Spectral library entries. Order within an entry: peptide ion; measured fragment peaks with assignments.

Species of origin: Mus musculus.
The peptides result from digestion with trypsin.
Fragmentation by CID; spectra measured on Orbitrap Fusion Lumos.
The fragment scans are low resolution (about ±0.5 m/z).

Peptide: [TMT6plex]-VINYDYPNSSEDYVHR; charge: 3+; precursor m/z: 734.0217
230.13|11 287.23|12 372.26|15 400.30|33 545.29|14 546.30|26 556.40|12 [b3] 574.34|14 [y4]
593.64|22 594.45|15 602.59|100 [y10^2] 603.38|40 619.46|13 645.42|23 661.47|16 670.92|19
676.00|12 684.16|46 [y11^2] 684.85|32 685.56|20 686.50|16 689.37|15 [y5] 690.26|14 693.69|12
694.52|20 696.20|12 698.64|20 699.42|13 701.40|17 [b4-H2O] 702.81|66 707.13|15 707.98|17
711.47|15 712.61|16 713.95|19 715.07|13 716.56|54 717.44|21 718.56|30 719.49|20
720.26|25 721.14|17 722.97|26 725.75|48 766.43|11 834.46|57 [b5] 835.48|50 836.47|17
868.35|15 905.40|15 [y7] 906.42|13 992.41|13 [y8] 997.46|64 [b6] 998.46|80 999.44|37 1014.07|14
1023.32|14 1107.36|11 1167.49|14 1168.48|23 1169.48|19 1203.46|14 [y10] 1204.51|28 1205.45|14
Confidence: high

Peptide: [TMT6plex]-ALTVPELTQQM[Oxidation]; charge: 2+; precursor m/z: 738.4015
245.17|7 276.10|4 [y2-H2O] 277.04|4 [y2-NH3] 294.07|8 [y2] 376.26|13 422.20|6 [y3] 473.24|5 515.34|5 [b3]
523.20|13 [y4] 527.89|4 550.31|7 596.40|6 [b4-H2O] 606.95|10 614.40|100 [b4] 615.38|13 [b4 13C] 625.24|7
636.33|11 [y5] 643.45|4 646.99|10 656.00|23 656.96|4 674.42|4 685.93|5 694.28|5
697.35|11 701.67|9 702.33|5 705.08|4 706.22|6 707.39|8 708.76|4 710.06|4
711.45|5 [b5] 712.65|5 716.40|5 717.75|12 720.52|24 721.43|10 722.49|5 723.60|7
726.35|5 727.26|4 729.49|21 [precursor-H2O^2] 789.35|6 790.32|7 805.03|8 840.47|16 [b6] 841.41|4 [b6 13C]
844.38|6 [y7-H2O] 845.29|7 [y7-NH3] 862.35|83 [y7] 863.31|14 [y7 13C] 902.43|8 953.52|31 [b7] 954.51|6 [b7 13C] 961.47|4 [y8]
1054.59|21 [b8] 1062.45|5 [y9] 1084.36|11 1182.58|26 [b9] 1183.68|5 [b9 13C] 1187.58|37 1188.55|11 1310.67|5 [b10]
Confidence: high